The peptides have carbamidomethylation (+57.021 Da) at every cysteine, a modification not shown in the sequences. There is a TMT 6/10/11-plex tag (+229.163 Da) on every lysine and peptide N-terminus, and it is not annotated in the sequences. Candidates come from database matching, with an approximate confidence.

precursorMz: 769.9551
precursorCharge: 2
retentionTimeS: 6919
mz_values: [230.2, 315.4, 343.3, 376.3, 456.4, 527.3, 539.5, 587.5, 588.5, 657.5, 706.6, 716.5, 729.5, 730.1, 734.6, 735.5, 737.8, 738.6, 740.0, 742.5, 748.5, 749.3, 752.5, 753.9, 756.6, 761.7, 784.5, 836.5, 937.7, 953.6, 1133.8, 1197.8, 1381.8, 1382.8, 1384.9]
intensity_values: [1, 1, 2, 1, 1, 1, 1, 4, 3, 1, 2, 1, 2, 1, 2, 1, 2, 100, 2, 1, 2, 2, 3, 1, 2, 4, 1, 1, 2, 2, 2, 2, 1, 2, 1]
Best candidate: ILM[+15.9949]TTFPNK (moderate)
Fragment assignments: 587.5 y3

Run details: The biological material was derived from Homo sapiens. Conditions of this sample: run type: fraction series; strain: Jurkat; material: cells; health: T-cell acute lymphoblastic leukemia cell line; time: 4 hours; tmt channels: vehicle (DMSO) x3, ALV1 1 µM, ALV2 1 µM; fraction: 18. Proteins were cut into peptides with trypsin. The measurements used Orbitrap Fusion Lumos as the mass spectrometer and CID for fragmentation. The fragment scans are low resolution (about ±0.5 m/z).